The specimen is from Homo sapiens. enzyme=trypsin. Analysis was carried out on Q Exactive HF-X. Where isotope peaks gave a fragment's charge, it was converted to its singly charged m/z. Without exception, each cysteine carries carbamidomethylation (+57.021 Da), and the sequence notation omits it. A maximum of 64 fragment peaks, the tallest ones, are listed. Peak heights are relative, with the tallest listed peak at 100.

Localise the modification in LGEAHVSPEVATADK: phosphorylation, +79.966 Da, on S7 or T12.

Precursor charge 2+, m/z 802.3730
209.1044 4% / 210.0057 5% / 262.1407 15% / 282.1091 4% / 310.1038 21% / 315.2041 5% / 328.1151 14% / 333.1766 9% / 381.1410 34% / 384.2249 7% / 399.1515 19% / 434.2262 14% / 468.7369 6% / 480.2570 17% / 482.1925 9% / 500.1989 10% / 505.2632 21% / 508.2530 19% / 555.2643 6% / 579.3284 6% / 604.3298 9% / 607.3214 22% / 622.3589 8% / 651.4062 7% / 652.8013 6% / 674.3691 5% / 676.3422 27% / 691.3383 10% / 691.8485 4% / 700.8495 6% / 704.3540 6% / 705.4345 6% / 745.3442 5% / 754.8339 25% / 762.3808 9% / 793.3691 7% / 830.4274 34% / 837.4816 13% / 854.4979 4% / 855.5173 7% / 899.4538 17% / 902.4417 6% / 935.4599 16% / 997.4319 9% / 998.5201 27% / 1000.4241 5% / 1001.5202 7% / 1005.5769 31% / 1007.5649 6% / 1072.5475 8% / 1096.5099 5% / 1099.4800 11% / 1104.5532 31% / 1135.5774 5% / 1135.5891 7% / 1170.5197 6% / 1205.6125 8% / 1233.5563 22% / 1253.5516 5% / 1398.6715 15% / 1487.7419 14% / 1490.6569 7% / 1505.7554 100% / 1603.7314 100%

The signal assigned to y4 at 434.2262, y5 at 505.2632 and y8 at 830.4274 is compatible with S7 and not with T12. Site = S7; peptide = LGEAHVS(ph)PEVATADK.

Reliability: very strong
Interpreted peaks:
| m/z | ion |
|---|---|
| 262.1407 | y2 |
| 333.1766 | y3 |
| 434.2262 | y4 |
| 480.2570 | a5 |
| 505.2632 | y5 |
| 508.2530 | b5 |
| 579.3284 | a6 |
| 604.3298 | y6 |
| 607.3214 | b6 |
| 652.8013 | y12++ |
| 676.3422 | b7-H3PO4 |
| 793.3691 | precursor-H2O++ |
| 830.4274 | y8 |
| 899.4538 | y9-H3PO4 |
| 902.4417 | b9-H3PO4 |
| 997.4319 | y9 |
| 998.5201 | y10-H3PO4 |
| 1000.4241 | b9 |
| 1072.5475 | b11-H3PO4 |
| 1099.4800 | b10 |
| 1135.5774 | y11-H3PO4 |
| 1170.5197 | b11 |
| 1233.5563 | y11 |
| 1253.5516 | b12-H2O |
| 1490.6569 | y14 |
| 1603.7314 | precursor |